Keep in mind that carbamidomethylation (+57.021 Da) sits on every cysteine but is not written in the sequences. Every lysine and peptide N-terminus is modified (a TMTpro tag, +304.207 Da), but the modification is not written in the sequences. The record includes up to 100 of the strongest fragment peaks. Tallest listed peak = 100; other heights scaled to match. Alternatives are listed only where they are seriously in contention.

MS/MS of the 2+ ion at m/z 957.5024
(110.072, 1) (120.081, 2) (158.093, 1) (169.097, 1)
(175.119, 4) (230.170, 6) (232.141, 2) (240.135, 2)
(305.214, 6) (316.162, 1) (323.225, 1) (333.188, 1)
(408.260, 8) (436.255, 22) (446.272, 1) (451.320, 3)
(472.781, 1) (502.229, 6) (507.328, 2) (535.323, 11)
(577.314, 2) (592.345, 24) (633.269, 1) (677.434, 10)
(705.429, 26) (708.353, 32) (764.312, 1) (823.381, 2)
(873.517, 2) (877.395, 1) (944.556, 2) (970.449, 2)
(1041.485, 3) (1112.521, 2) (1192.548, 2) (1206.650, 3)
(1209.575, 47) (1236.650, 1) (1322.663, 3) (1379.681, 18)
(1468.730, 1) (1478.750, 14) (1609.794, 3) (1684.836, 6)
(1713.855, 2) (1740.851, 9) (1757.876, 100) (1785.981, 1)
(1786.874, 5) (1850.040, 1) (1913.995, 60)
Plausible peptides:
1. MVGIPAAFDMMLTGR (confident, 99%)
Elemental formula: C78[13C]7H141N19[15N]2O22S3
Mass error: +0.2 ppm
Share of listed intensity explained: 69%
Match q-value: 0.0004
Taxon: Python bivittatus
Peaks accounted for:
  120.081 immonium F
  158.093 y1-NH3
  169.097 internal-PA
  175.119 y1
  232.141 y2
  240.135 internal-PAA
  305.214 intact tag
  316.162 y3-NH3
  333.188 y3
  408.260 a1
  436.255 b1
  446.272 y4
  502.229 internal-PAAFD
  507.328 a2
  535.323 b2
  577.314 y5
  592.345 b3
  633.269 internal-PAAFDM
  677.434 a4
  705.429 b4
  708.353 y6
  823.381 y7
  873.517 b6
  944.556 b7
  970.449 y8
  1041.485 y9
  1112.521 y10
  1192.548 y11-NH3
  1206.650 b9
  1209.575 y11
  1322.663 y12
  1379.681 y13
  1468.730 b11
  1478.750 y14
  1913.995 prec

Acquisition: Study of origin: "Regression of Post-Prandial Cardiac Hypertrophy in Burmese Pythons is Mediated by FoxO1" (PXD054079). Organism: Python bivittatus. Conditions of this sample: material: heart ventricle tissue; mixed: pooled feeding timepoints (TMT multiplex). Protease used: trypsin. MS instrument: Q Exactive HF-X. Processing: isotope clusters collapsed and converted to charge 1; other peaks left as measured.